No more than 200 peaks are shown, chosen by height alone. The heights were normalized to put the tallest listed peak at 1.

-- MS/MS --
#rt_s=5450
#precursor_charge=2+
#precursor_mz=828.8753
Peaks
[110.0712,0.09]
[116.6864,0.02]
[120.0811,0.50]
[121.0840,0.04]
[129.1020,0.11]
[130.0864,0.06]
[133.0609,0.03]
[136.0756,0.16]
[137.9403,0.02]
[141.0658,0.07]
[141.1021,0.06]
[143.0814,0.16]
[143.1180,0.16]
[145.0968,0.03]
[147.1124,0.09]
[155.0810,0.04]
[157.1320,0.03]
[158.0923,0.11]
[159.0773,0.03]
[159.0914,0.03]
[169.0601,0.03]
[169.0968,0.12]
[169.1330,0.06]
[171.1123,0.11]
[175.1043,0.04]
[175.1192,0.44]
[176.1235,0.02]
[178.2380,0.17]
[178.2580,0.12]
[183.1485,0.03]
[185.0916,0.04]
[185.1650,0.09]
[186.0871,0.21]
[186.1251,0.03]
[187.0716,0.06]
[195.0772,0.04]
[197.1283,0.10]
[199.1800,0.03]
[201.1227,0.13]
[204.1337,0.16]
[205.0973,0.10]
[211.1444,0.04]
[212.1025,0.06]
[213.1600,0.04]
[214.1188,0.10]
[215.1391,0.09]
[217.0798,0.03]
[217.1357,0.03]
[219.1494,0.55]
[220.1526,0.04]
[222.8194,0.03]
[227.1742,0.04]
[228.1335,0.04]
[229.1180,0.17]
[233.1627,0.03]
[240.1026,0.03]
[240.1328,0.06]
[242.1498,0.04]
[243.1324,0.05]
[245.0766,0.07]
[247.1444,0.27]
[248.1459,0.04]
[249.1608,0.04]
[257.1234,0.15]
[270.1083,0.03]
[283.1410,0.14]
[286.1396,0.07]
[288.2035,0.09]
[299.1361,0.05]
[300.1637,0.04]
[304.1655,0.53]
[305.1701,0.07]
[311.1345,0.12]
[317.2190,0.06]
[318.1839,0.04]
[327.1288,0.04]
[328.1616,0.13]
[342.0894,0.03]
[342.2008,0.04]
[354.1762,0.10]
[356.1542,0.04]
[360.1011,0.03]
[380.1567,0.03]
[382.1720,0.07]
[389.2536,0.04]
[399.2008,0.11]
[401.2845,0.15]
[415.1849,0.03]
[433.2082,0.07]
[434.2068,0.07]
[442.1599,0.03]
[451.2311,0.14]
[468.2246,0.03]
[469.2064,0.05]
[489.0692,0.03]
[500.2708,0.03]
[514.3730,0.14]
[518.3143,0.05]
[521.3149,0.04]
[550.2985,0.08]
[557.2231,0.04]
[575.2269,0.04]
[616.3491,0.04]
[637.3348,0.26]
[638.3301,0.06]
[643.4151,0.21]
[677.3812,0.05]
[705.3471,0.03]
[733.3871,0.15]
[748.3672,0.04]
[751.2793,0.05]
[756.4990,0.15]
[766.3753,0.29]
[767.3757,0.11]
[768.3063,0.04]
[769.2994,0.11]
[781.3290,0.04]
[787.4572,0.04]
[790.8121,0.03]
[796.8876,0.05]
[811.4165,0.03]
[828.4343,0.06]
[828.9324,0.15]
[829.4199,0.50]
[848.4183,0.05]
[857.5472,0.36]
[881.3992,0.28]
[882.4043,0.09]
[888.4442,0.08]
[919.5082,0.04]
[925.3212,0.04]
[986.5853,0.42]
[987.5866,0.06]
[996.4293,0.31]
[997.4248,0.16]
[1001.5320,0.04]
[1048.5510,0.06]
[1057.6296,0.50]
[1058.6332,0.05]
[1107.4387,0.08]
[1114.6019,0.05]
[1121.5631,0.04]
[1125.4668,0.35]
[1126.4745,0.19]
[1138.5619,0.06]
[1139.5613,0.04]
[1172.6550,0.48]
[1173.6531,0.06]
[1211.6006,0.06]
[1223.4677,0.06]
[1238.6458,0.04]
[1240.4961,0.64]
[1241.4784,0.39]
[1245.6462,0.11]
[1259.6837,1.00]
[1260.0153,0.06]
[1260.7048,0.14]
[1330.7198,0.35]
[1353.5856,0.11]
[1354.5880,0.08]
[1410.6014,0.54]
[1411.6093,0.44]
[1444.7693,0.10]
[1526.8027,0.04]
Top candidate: VFGLDEDDESVFER
Certainty: secure
Modified residues: none; Elemental formula: C72H105N17O28; Calculated mass: 1655.7315 Da; Error: +2.7 ppm; Intensity explained: 37%; Cleavages seen: 12 of 13; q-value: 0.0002; Specificity: one end was not made by the enzyme; Order not fixed by the main ion series: V1-F2
Ions assigned: {"120.08": "immonium F", "121.08": "immonium F isotope", "158.09": "y1-NH3", "175.12": "y1", "176.12": "y1 isotope", "219.15": "a2", "220.15": "a2 isotope", "247.14": "b2", "248.15": "b2 isotope", "286.14": "int. GLD", "304.17": "b3", "305.17": "b3 isotope", "318.18": "int. FGL", "360.10": "int. DED", "415.18": "int. GLDE", "433.21": "int. FGLD", "434.21": "y3-NH3", "451.23": "y3", "550.30": "y4", "637.33": "y5", "748.37": "y6-H2O", "766.38": "y6", "767.38": "y6 isotope", "881.40": "y7", "882.40": "y7 isotope", "996.43": "y8", "997.42": "y8 isotope", "1107.44": "b10", "1125.47": "y9", "1126.47": "y9 isotope", "1223.47": "y10-NH3", "1240.50": "y10", "1353.59": "b12", "1354.59": "b12 isotope", "1410.60": "y12", "1411.61": "y12 isotope"}

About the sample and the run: The biological source of the sample is Moorella thermoacetica ATCC 39073. Protease: trypsin. Which instrument and fragmentation? Orbitrap Fusion Lumos and HCD.